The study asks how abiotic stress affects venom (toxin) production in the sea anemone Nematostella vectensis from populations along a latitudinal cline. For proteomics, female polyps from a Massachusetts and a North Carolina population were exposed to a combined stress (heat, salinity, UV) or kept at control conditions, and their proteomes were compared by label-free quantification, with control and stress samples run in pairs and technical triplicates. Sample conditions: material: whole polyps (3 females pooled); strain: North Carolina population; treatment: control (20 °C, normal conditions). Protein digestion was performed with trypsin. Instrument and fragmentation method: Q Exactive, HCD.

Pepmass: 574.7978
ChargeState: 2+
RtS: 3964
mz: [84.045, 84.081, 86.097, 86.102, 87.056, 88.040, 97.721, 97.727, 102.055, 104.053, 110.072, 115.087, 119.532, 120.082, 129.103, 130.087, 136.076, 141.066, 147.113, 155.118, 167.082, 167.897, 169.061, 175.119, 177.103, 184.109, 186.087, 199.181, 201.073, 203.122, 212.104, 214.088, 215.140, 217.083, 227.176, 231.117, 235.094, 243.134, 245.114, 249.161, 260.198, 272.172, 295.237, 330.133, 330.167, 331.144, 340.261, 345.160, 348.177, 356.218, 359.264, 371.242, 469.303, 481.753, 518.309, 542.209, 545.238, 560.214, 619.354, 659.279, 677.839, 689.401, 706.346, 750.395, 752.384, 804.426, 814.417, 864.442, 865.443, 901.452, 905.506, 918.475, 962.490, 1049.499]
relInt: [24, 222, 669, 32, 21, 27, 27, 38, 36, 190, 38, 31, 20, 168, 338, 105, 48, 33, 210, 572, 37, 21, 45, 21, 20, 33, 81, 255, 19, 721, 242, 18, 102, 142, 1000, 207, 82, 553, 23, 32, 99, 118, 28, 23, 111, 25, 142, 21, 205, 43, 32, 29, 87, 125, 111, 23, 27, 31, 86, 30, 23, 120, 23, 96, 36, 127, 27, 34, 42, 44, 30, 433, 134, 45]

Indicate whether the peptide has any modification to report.
Yep: carbamidomethylation on C6.

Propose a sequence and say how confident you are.
#1 VMNDGC[+57.0215]LVIK: 99%

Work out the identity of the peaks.
84.081 immonium K-NH3, 86.097 immonium L/I, 87.056 immonium N, 88.040 immonium D, 104.053 immonium M, 129.103 y1-H2O, 130.087 y1-NH3, 147.113 y1, 203.122 a2, 231.117 b2, 260.198 y2, 331.144 internal GC[+57.0215]L, 345.160 b3, 359.264 y3, 689.401 y6, 804.426 y7, 901.452 y8-NH3, 918.475 y8

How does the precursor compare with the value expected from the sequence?
The computed m/z is 574.7938; the error is therefore +7.0 ppm.

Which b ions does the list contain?
b2 and b3.

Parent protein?
Uncharacterized protein (NEMVEDRAFT_v1g236748, A7RYG0), residues 256 to 265.